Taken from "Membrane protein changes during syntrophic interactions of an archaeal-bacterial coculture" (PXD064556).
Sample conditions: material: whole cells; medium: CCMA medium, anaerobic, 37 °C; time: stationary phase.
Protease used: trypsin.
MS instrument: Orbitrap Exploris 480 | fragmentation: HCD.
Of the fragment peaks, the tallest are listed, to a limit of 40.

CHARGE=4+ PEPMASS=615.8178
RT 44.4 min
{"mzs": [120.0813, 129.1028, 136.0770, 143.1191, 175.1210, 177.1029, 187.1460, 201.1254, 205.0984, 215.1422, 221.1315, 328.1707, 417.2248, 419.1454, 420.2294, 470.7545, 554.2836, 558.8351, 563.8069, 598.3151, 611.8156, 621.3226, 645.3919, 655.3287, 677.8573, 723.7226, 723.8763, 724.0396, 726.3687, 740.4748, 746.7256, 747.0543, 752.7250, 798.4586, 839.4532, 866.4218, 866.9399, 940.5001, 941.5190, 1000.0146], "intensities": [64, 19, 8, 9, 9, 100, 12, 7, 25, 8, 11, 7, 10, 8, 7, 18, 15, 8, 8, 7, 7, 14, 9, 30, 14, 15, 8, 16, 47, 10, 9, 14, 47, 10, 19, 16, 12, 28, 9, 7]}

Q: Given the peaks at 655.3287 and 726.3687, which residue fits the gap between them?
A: Measured gap 71.0400 versus residue mass 71.0371: a match to alanine (A).

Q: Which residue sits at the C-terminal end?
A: Arginine, R.

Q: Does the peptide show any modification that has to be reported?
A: None to report.

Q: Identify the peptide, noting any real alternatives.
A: GFSSEDIEKILDSVTIATHNQR
P(correct): 0.99

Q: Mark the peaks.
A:
177.10  a2
120.08  Imm-F
726.37  y6
752.73  y20^3+
655.33  y5
940.50  y8
205.10  b2
839.45  y7
470.75  y8^2+
723.72  y19^3+
554.28  y4
677.86  y12^2+
621.32  y11^2+
187.15  TI-CO internal
798.46  y14^2+
417.22  y3
175.12  y1
419.15  SSED internal
215.14  TI internal
563.81  y10^2+
328.17  y5^2+
420.23  y7^2+
201.13  VT internal

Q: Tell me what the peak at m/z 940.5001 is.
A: At m/z 940.5001 the ion is y8, which denotes the last 8 residues (TIATHNQR), charge 1+.